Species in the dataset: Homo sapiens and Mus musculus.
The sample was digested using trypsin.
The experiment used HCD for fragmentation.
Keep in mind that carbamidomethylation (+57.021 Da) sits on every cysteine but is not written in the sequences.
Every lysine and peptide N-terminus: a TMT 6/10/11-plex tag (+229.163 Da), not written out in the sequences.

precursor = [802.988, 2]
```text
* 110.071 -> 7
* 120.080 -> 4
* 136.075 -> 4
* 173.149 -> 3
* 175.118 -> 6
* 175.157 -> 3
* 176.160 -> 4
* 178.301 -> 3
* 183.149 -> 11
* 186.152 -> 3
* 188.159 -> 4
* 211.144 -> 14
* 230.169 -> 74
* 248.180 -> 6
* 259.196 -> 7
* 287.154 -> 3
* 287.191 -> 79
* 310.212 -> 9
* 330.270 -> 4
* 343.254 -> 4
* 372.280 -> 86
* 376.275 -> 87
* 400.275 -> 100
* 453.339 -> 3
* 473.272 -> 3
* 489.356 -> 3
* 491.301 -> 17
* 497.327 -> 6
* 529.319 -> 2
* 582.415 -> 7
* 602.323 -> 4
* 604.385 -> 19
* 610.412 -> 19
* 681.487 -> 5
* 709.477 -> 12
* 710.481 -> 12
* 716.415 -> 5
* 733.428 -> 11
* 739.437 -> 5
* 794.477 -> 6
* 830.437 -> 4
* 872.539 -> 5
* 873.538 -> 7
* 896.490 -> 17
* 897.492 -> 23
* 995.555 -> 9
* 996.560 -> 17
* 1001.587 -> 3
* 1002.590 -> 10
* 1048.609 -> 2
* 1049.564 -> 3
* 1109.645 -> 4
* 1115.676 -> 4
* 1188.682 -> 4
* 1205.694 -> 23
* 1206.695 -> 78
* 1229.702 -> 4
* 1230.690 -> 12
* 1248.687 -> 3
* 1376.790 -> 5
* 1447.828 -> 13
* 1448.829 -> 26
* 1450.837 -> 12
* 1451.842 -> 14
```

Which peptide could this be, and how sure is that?
GIPIVYELDK
Confidence in the match: 0.99

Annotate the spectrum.
b2 (400.28); y1 (376.28); a2 (372.28); b1 (287.19); intact tag (230.17); y8 (1205.69); b4 (610.41); y3 (604.39); y2 (491.30); y5 (896.49); internal-IP (211.14); b5 (709.48); y4 (733.43); internal-IP-CO (183.15); y6 (995.56); internal-PIV (310.21); a4 (582.42); a1 (259.20); b3 (497.33); precursor-NH3++ (794.48); b6 (872.54); a5 (681.49); b9 (1229.70); imm(Y) (136.08); b7 (1001.59); internal-PIVY (473.27)

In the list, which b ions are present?
b1, b2, b3, b4, b5, b6, b7 and b9.